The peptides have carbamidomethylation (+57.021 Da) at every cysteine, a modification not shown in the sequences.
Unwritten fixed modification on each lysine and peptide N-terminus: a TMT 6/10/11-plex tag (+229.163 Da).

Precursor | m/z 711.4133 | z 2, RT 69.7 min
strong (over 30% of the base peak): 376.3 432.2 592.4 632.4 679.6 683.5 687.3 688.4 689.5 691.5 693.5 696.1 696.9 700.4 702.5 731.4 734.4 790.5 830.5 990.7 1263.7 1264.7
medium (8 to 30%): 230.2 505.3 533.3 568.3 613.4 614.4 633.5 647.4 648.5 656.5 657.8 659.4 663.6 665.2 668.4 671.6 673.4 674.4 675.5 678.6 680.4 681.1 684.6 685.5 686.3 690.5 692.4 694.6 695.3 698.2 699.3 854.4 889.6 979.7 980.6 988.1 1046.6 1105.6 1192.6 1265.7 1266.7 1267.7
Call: SDTVVVSEK
Confidence in the match: 99%
Other candidates: nothing close
Modified residues: only the fixed ones
Monoisotopic mass: 1420.8179 Da
Mass error: -4.1 ppm
Protein match: E3 UFM1-protein ligase 1 (Ufl1, Q8CCJ3)
Location: 359-367
Protein's organism: Mus musculus
Neutral mass: 1420.812 Da
Order taken from the database: S7-E8
Labelled peaks:
y(1)	376.3
b(2)	432.2
y(2) or a(3)	505.3
b(3)	533.3
y(3)	592.4
b(4)-18	614.4
b(4)	632.4
b(4) 13C	633.5
y(4)-18	673.4
y(4)-17	674.4
y(4)	691.5
y(4) 13C	692.4
prec-18(2+)	702.5
b(5)	731.4
y(5)	790.5
b(6)	830.5
y(6)	889.6
y(7)	990.7
b(8)	1046.6
y(8)	1105.6

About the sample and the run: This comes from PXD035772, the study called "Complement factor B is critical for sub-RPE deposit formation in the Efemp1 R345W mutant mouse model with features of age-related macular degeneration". The origin of the sample is Mus musculus. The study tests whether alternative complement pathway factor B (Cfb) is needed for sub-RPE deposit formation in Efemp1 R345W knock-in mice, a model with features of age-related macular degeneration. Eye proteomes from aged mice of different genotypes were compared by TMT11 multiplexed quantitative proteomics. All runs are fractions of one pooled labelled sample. The proteins were cleaved with trypsin. Tandem mass spectra were obtained on Orbitrap Fusion Lumos by means of CID fragmentation. MS2 resolution: low (0.5 m/z tolerance).